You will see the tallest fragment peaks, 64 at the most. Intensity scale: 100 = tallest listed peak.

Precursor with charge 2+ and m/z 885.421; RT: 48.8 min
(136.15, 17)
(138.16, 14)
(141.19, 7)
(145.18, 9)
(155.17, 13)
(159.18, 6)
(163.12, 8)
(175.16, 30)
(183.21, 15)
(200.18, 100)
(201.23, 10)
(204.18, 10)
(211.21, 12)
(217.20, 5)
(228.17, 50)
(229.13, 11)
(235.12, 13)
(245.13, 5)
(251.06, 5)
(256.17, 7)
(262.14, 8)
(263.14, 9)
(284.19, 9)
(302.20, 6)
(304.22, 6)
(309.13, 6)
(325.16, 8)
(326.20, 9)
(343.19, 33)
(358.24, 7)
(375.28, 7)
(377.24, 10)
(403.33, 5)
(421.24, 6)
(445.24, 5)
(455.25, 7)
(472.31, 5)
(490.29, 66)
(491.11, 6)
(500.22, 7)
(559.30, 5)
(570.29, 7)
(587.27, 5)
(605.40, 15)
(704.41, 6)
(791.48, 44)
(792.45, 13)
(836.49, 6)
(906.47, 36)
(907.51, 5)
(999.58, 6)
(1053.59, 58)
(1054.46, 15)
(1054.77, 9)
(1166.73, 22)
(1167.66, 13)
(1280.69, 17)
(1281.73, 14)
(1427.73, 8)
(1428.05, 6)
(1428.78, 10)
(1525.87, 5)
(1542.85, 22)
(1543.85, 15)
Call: NIDFNLFDSVDSVER - 0.99
Modified residues: none | Elemental formula: C77H116N20O28 | Theoretical neutral mass: 1768.8268 Da | Bonds covered: 11 of 14 | Source protein: Cilia- and flagella-associated protein 251-like (107965285, A0A7M7IIN9) | Position in protein: 280-294 | Protein's organism: Apis mellifera
Matched peaks: [(200.18, "a2"), (490.29, "y4 or b4"), (1053.59, "y9"), (228.17, "b2"), (791.48, "y7"), (906.47, "y8"), (343.19, "b3"), (175.16, "y1"), (1542.85, "y13"), (1166.73, "y10"), (1280.69, "y11 or b11"), (605.40, "y5"), (1543.85, "y13+i"), (1054.46, "y9+i"), (1167.66, "y10+i"), (792.45, "y7+i"), (211.21, "b2-NH3"), (326.20, "b3-NH3"), (1427.73, "y12"), (325.16, "b3-H2O"), (304.22, "y2"), (836.49, "a7"), (704.41, "y6"), (1525.87, "y13-NH3"), (907.51, "y8+i"), (403.33, "y3")]

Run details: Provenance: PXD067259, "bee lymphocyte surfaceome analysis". Species of origin: Apis mellifera. Proteolytic enzyme: trypsin. For these measurements the instrument was Orbitrap Exploris 240 and fragmentation was done by HCD. The fragment scans are low resolution (about ±0.5 m/z).